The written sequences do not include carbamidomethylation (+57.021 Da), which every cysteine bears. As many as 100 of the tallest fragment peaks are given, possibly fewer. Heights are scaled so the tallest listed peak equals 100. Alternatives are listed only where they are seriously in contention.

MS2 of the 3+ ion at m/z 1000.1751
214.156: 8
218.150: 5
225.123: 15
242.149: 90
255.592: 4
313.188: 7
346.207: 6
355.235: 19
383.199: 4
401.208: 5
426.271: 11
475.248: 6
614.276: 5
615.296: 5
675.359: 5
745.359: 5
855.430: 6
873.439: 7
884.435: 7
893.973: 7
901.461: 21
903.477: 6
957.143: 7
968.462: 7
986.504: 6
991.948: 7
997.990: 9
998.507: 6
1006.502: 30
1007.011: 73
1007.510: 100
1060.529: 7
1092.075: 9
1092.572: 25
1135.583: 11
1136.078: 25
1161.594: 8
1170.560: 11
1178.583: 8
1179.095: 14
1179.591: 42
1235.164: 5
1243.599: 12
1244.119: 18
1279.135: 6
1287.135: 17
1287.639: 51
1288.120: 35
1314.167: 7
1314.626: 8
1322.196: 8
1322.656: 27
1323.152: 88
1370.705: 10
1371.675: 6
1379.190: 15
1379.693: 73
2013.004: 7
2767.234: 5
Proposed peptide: not identified
Measured neutral mass: 2997.503 Da

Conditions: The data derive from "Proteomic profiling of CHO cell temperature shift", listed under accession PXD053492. Biological source: Cricetulus griseus. Experimental condition: strain: CHO-K1 (monoclonal antibody producing); material: cells; medium: SFM-II; treatment: 37 °C (no shift). Peptides were produced with trypsin as the protease. Mass spectrometer Orbitrap Eclipse, fragmentation HCD.